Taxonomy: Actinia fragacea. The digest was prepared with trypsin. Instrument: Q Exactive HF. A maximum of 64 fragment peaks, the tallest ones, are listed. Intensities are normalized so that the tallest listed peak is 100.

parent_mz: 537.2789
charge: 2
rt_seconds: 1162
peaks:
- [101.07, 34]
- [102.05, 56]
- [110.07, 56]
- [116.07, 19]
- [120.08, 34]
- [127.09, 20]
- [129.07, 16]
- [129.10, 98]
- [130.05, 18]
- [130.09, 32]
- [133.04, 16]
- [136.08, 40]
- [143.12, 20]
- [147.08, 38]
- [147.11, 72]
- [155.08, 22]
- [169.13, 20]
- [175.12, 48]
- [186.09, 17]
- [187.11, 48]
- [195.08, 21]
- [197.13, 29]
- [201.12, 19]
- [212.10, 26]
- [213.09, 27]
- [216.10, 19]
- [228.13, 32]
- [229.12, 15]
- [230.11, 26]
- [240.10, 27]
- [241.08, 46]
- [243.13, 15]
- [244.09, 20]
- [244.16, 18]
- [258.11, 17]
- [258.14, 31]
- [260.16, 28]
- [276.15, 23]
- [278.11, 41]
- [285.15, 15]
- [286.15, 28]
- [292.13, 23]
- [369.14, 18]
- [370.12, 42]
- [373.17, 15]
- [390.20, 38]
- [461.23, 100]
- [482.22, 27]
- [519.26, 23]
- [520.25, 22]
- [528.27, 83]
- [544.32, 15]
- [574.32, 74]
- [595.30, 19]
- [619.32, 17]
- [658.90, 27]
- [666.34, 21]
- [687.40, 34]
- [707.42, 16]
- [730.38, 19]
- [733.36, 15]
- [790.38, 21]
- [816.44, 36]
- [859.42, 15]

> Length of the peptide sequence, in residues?
The peptide is 9 residues long.

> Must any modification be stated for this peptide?
No, there is none to report.

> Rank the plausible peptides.
QEELLANEK
Match confidence: 0.99
Not ruled out: -

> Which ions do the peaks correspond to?
101.07: a1
102.05: immonium E
129.10: y1-H2O
130.09: y1-NH3
147.11: y1
186.09: internal AN
216.10: internal NE-CO
230.11: a2
240.10: b2-H2O
241.08: b2-NH3
243.13: internal EL
244.09: internal NE
258.11: b2
258.14: y2-H2O
276.15: y2
369.14: b3-H2O
370.12: b3-NH3
373.17: y3-NH3
390.20: y3
461.23: y4
482.22: b4-H2O
528.27: prec-H2O 2+
574.32: y5
595.30: b5-H2O
666.34: b6-H2O
687.40: y6
816.44: y7

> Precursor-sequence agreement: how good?
The m/z calculates to 537.2773, so the error is +3.0 ppm.

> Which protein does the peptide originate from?
Switch-associated protein 70-like (LOC116303334, A0A6P8IQN5, Actinia tenebrosa), residues 423 to 431.